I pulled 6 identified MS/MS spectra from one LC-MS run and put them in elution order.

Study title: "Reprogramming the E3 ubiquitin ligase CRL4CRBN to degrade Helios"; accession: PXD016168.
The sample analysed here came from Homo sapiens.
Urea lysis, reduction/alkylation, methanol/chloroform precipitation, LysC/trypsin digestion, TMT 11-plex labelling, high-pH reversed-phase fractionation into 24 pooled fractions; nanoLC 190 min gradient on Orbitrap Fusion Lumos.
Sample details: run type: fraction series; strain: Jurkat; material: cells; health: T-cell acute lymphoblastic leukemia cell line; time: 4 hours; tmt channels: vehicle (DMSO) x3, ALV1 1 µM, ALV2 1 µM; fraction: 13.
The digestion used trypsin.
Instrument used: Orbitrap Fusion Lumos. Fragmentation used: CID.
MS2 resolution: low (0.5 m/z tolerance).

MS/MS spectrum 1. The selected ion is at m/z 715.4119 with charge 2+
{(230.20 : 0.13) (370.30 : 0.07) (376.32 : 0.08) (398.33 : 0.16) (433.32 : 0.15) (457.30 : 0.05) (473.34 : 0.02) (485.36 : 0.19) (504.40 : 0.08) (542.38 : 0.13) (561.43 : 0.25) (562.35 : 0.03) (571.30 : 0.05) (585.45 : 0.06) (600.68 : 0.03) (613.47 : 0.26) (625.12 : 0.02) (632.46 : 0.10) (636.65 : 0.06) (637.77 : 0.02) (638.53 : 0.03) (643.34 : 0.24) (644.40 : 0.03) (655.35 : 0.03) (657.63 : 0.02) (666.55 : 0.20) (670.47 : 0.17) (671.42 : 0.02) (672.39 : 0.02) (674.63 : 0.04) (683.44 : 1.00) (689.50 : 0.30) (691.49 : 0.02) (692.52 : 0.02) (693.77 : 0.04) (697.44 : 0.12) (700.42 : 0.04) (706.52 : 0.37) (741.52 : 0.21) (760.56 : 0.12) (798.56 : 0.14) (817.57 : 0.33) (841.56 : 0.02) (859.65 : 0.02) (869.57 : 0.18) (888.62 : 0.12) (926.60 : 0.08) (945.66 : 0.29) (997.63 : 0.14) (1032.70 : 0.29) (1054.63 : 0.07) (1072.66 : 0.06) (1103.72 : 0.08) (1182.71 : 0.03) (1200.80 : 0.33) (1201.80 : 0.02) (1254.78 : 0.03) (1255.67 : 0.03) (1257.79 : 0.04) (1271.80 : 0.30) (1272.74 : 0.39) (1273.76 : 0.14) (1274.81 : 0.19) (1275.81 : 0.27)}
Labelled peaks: a2 at 370.30, y1 at 376.32, b2 at 398.33, y2 at 433.32, a3 at 457.30, y10²⁺ at 473.34, b3 at 485.36, y3 at 504.40, b4 at 542.38, y4 at 561.43, y4+i at 562.35, a5 at 585.45, b5 at 613.47, y5 at 632.46, b6 at 670.47, b6+i at 671.42, y6 at 689.50, prec-H2O²⁺ at 706.52, b7 at 741.52, y7 at 760.56, b8 at 798.56, y8 at 817.57, a9 at 841.56, b9 at 869.57, y9 at 888.62, b10 at 926.60, y10 at 945.66, b11 at 997.63, y11 at 1032.70, b12 at 1054.63, y12 at 1103.72
Proposed sequence: [+229.1629]-PASGAGAGAGAGK[+229.1629] (99%)
Elemental formula: C55[13C]8H106N16[15N]2O19 | Mass error: +0.1 ppm | Backbone bonds with an ion: 12 of 12 | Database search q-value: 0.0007 | Order taken from the database: none

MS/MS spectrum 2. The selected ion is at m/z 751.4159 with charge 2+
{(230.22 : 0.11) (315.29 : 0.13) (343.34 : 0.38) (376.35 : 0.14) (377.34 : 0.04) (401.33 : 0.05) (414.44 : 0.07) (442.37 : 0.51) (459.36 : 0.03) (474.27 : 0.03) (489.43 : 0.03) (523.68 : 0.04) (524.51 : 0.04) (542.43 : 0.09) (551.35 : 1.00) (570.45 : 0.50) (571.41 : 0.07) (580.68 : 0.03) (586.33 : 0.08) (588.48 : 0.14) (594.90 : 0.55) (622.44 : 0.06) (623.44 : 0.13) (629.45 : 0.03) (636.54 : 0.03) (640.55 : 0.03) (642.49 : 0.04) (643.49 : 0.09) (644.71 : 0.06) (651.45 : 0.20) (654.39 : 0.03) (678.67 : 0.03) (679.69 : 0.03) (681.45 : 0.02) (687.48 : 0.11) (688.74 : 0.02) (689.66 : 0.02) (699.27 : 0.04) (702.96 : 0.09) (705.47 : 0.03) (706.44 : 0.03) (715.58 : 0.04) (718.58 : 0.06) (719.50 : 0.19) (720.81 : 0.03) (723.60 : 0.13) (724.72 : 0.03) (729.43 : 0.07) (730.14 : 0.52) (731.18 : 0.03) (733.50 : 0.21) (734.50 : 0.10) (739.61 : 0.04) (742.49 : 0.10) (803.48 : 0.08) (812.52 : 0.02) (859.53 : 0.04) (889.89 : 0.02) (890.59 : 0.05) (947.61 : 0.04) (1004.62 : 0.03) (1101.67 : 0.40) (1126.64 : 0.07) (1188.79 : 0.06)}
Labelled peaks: y1 at 376.35, y1+i at 377.34, b4 at 401.33, y7²⁺ at 474.27, y2 at 489.43, y9-H2O²⁺ at 542.43, y9²⁺ at 551.35, y10²⁺ at 594.90, y4 at 643.49, y11²⁺ at 651.45, b8-H2O at 681.45, prec-H2O²⁺ at 742.49, y5 at 803.48, b9 at 859.53, y6 at 890.59, y7 at 947.61, y8 at 1004.62, y9 at 1101.67, b12 at 1126.64, y10 at 1188.79
Proposed sequence: SILSPGGSC[+57.0215]GPIK[+229.1629] (99%)
Elemental formula: C62[13C]4H113N16[15N]O20S | Mass error: -0.0 ppm | Backbone bonds with an ion: 10 of 12 | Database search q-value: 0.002 | Order taken from the database: S1-I2, G10-P11

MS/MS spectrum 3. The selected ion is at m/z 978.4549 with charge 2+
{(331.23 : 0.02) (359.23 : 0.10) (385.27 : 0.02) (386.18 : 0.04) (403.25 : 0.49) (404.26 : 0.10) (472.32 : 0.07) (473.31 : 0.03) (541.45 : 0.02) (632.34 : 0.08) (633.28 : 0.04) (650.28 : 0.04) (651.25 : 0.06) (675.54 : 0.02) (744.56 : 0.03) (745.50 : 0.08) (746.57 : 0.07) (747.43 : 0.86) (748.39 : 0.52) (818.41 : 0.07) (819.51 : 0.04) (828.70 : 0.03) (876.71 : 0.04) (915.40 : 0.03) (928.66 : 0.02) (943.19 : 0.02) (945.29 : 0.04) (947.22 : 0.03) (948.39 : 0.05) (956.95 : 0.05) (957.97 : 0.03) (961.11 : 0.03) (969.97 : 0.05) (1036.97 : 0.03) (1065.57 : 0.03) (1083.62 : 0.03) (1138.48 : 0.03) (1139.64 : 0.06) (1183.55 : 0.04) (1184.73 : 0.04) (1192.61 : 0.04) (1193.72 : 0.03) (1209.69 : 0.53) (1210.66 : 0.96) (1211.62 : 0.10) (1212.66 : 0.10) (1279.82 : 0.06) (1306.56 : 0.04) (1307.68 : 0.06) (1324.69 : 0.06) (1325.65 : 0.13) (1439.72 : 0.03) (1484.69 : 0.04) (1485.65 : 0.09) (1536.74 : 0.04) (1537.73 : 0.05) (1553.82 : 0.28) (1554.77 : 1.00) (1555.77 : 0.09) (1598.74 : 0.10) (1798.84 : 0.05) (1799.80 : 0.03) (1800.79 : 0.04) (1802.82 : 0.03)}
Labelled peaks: a1 at 331.23, b1 at 359.23, y3-H2O at 385.27, y3-NH3 at 386.18, y3 at 403.25, y3+i at 404.26, b2 at 472.32, b2+i at 473.31, y5 or b3 at 632.34, y6 at 745.50, b4 at 747.43, b4+i at 748.39, b5 at 818.41, b5+i at 819.51, b7-NH3 at 1065.57, y9 at 1138.48, y10-NH3 at 1192.61, y10 at 1209.69, b8 at 1211.62, y12 at 1484.69, b11-NH3 at 1536.74, b11 at 1553.82
Proposed sequence: [+229.1629]-EIC[+57.0215]N[+0.9840]AYTELNDPMR (98%)
Elemental formula: C79[13C]4H131N20[15N]O29S2 | Mass error: -0.8 ppm | Backbone bonds with an ion: 6 of 13 | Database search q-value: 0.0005 | Order taken from the database: C3-N4, Y6-E8, L9-D11, P12-R14

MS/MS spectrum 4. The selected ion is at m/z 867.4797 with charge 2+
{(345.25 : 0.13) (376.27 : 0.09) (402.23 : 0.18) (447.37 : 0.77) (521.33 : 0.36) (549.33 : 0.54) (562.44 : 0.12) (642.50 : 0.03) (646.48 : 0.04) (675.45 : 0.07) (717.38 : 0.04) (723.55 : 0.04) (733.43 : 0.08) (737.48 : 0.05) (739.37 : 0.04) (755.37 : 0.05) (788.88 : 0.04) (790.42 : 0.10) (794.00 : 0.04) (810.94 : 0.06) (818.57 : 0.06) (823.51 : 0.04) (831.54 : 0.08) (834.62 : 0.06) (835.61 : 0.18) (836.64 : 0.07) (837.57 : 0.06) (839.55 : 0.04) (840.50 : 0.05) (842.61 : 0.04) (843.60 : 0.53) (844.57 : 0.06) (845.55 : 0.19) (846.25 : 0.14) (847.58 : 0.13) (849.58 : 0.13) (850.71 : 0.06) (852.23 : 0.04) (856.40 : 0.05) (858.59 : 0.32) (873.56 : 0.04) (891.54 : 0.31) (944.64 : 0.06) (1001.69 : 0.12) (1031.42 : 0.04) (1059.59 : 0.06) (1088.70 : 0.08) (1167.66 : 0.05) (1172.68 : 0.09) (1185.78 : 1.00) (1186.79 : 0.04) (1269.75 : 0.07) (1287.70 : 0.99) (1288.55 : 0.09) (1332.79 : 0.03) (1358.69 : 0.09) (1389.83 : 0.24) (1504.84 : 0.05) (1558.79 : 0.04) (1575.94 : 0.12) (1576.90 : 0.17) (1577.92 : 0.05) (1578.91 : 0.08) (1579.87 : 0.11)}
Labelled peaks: b1 at 345.25, y1 at 376.27, b2 at 402.23, y2 at 447.37, a3 at 521.33, b3 at 549.33, y3 at 562.44, b4 at 646.48, y4 at 675.45, b5 at 733.43, b6 at 790.42, y6 at 843.60, y6+i at 844.57, prec-H2O²⁺ at 858.59, b7-H2O at 873.56, b7 at 891.54, y7 at 944.64, y8 at 1001.69, b9 at 1059.59, y9 at 1088.70, y10-H2O at 1167.66, b10 at 1172.68, y10 at 1185.78, y10+i at 1186.79, b11-H2O at 1269.75, b11 at 1287.70, b11+i at 1288.55, y11 at 1332.79, b12 at 1358.69, y12 at 1389.83
Proposed sequence: [+229.1629]-DGFPSGTPALN[+0.9840]AK[+229.1629] (99%)
Elemental formula: C72[13C]8H126N16[15N]2O24 | Mass error: +2.7 ppm | Backbone bonds with an ion: 11 of 12 | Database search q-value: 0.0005 | Order taken from the database: P8-A9

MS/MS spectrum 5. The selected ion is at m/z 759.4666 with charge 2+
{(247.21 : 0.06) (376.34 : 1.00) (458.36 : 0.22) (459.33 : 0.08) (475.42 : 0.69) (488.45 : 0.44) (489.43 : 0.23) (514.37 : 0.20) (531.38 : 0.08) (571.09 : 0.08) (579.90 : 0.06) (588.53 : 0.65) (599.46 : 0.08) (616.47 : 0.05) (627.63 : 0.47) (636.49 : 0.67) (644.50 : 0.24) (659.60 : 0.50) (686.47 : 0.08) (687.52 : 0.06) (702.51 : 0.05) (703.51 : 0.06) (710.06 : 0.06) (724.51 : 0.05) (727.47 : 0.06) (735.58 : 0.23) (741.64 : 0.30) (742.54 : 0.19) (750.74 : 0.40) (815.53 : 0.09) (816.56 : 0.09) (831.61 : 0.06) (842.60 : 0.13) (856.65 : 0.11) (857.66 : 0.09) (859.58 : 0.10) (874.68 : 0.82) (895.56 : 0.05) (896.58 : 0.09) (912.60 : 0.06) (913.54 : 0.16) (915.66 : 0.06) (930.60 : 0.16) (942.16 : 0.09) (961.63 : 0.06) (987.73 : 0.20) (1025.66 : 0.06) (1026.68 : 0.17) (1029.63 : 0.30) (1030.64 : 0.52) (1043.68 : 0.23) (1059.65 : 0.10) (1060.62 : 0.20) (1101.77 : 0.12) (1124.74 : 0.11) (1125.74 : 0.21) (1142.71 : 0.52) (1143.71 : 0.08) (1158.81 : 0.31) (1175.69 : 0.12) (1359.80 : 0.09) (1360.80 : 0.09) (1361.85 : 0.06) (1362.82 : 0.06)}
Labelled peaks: b2 at 247.21, y1 at 376.34, y2-NH3 at 458.36, y2-NH3+i at 459.33, y2 at 475.42, b5-NH3 at 514.37, b5 at 531.38, y9-H2O²⁺ at 571.09, y9²⁺ at 579.90, y3 at 588.53, a6 at 616.47, y10²⁺ at 636.49, b6 at 644.50, y4 at 659.60, y11²⁺ at 710.06, prec-H2O²⁺ at 750.74, a8 at 831.61, b8-NH3 at 842.60, y6-H2O at 856.65, b8 at 859.58, y6 at 874.68, b9-H2O at 912.60, b9-NH3 at 913.54, b9 at 930.60, y7 at 987.73, b10-H2O at 1025.66, b10-NH3 at 1026.68, b10 at 1043.68, y8 at 1101.77, b11-H2O at 1124.74, b11-NH3 at 1125.74, b11 at 1142.71, b11+i at 1143.71, y9 at 1158.81
Proposed sequence: VFIGNLNTALVK[+229.1629] (85%) / VFIGNLNTAIVK[+229.1629] (10%)
Mass alone cannot separate the I and L versions.
Elemental formula: C68[13C]4H121N16[15N]O18 | Mass error: +0.4 ppm | Backbone bonds with an ion: 10 of 11 | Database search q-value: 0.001 | Order taken from the database: N7-T8

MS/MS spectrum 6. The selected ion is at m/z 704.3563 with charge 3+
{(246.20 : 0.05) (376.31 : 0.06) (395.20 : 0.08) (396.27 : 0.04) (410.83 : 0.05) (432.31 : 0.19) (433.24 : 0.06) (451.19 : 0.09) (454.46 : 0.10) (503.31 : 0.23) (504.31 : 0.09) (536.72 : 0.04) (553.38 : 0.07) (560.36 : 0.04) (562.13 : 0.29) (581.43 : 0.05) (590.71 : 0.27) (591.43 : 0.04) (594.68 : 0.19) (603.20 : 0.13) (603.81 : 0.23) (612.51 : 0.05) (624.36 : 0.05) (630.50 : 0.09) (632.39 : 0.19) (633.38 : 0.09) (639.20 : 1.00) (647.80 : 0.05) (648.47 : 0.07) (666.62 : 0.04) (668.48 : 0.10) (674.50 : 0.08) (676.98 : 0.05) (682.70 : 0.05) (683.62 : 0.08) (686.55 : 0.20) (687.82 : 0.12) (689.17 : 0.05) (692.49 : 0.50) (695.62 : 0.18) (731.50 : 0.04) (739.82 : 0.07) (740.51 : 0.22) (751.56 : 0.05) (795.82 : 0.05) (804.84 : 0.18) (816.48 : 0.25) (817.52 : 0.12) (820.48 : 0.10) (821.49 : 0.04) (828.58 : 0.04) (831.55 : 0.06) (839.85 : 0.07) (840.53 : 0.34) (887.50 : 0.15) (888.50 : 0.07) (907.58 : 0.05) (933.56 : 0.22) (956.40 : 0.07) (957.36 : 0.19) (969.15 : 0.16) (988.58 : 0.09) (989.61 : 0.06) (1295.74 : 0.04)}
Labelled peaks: y2 at 246.20, y3 at 432.31, y3+i at 433.24, b6²⁺ at 454.46, y4 at 503.31, y4+i at 504.31, b8-H2O²⁺ at 553.38, b3 at 560.36, b8²⁺ at 562.13, y11²⁺ at 603.20, b9-H2O²⁺ at 603.81, y5 at 632.39, y5+i at 633.38, b10-H2O²⁺ at 639.20, b10²⁺ at 648.47, b12-H2O²⁺ at 731.50, b12²⁺ at 740.51, b13²⁺ at 804.84, y7 at 816.48, y7+i at 817.52, b5 at 820.48, b5+i at 821.49, b14-H2O²⁺ at 831.55, b14²⁺ at 840.53, y8 at 887.50, y8+i at 888.50, b6 at 907.58, b15²⁺ at 933.56, b16²⁺ at 969.15, y9 at 988.58, y9+i at 989.61, b10 at 1295.74
Proposed sequence: [+229.1629]-AVC[+57.0215]M[+15.9949]LSN[+0.9840]TTAIAEAWAR (85%)
Elemental formula: C87[13C]4H148N23[15N]O29S2 | Mass error: +3.8 ppm | Backbone bonds with an ion: 11 of 16 | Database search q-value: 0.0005 | Order taken from the database: A1-C3, M4-L5, N7-T8, I11-A12